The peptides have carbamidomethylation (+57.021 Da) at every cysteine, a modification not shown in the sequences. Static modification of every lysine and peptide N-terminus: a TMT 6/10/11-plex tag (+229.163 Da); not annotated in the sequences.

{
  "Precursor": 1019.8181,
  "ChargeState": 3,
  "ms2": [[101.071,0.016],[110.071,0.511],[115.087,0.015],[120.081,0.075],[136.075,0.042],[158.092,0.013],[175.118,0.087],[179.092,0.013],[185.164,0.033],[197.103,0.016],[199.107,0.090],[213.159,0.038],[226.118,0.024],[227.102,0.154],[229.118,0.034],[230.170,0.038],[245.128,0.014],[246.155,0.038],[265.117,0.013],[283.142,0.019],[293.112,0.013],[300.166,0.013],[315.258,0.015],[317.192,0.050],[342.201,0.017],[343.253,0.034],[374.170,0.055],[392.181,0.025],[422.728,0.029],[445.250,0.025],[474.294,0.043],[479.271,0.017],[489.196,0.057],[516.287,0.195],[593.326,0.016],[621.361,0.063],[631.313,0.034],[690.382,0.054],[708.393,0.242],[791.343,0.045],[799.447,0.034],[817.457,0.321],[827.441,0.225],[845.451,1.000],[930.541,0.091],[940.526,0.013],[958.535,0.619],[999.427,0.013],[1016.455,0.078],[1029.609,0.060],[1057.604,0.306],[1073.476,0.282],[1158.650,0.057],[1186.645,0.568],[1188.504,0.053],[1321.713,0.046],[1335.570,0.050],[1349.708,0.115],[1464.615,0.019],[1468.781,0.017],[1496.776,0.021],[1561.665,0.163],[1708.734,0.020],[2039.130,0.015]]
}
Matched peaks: y1 175.118, y2 246.155, y3 317.192, y4 445.250, y5 516.287, y6 631.313, y7 791.343, y9 1016.455, y10 1073.476, y11 1188.504, y12 1335.570, y13 1464.615, y14 1561.665, y15 1708.734, b1 343.253, b2 474.294, b3 621.361, b4 708.393, b5 845.451, b6 958.535, b7 1057.604, b8 1186.645, b9 1349.708, b10 1496.776, y1-NH3 158.092, y3-NH3 300.166, y9-NH3 999.427, b4-H2O 690.382, b5-H2O 827.441, b6-H2O 940.526, a1 315.258, a5 817.457, a6 930.541, a7 1029.609, a8 1158.650, a9 1321.713, a10 1468.781, internal LV-CO 185.164, internal PE-CO 199.107, internal LV 213.159, internal PQ 226.118, internal PE 227.102, internal VE 229.118, internal FP 245.128, internal EY-CO 265.117, internal EY 293.112, internal LVE 342.201, internal FPE 374.170, internal VEY 392.181, internal PEFD 489.196, Q immonium 101.071, H immonium 110.071, F immonium 120.081, Y immonium 136.075, whole tag 230.170
ID: IMFSHLVEYFPEFDGPQCDAQAAR
Estimated confidence: almost certain
Other candidates: -
Monoisotopic mass: 3056.4364 Da
Precursor error: -1.3 ppm
Protein match: Guanine nucleotide-binding protein subunit alpha (NEMVEDRAFT_v1g242737, A7S470)
Location: 277-300
Neutral mass: 3056.432 Da
Residues whose order the peaks leave open: P16-Q17

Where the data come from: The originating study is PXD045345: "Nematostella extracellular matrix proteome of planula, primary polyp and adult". Species: Nematostella vectensis. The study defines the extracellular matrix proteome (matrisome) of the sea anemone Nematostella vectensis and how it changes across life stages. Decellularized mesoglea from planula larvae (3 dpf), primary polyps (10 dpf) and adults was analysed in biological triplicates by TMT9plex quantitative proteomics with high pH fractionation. Proteins were subjected to digestion with trypsin. Analysis was carried out on Q Exactive.